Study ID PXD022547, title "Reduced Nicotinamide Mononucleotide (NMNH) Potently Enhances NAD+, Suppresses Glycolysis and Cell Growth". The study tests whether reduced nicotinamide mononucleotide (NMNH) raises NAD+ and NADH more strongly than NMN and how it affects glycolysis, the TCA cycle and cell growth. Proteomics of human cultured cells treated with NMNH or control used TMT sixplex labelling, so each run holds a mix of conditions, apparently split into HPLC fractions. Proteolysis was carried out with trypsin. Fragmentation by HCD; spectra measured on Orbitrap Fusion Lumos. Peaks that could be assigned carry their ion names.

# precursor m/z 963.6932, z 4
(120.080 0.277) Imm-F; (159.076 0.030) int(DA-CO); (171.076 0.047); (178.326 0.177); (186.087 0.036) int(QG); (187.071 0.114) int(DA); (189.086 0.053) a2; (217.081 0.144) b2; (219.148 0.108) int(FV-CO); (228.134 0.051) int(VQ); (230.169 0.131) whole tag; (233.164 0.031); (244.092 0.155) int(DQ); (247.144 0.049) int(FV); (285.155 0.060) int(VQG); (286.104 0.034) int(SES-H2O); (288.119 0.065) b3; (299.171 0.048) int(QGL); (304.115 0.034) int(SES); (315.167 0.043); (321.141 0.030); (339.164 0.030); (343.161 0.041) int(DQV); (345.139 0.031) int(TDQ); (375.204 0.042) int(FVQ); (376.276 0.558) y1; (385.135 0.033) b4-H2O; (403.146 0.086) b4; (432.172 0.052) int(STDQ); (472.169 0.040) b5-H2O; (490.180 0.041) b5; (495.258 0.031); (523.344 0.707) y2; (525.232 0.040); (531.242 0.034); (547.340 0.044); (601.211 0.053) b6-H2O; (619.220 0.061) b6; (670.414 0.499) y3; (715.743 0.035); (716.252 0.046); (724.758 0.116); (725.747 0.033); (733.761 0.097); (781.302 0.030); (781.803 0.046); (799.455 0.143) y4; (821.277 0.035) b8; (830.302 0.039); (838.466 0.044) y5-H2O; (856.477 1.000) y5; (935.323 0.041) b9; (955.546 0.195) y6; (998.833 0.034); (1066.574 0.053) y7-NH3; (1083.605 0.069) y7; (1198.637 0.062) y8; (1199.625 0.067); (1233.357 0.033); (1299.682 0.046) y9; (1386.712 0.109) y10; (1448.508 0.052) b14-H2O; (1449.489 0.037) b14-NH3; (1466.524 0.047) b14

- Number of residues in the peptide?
  It contains 34 residues.

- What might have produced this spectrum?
  TDADSESDNSDNNTIFVQGLGEGVSTDQVGEFFK(+229.16), confident

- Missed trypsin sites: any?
  Missed cleavages: none.

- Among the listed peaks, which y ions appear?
  y1, y2, y3, y4, y5, y6, y7, y8, y9 and y10.

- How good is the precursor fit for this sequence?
  The m/z should be 963.6947 in theory, so the error is -1.5 ppm.

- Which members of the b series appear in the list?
  b2, b3, b4, b5, b6, b8, b9 and b14.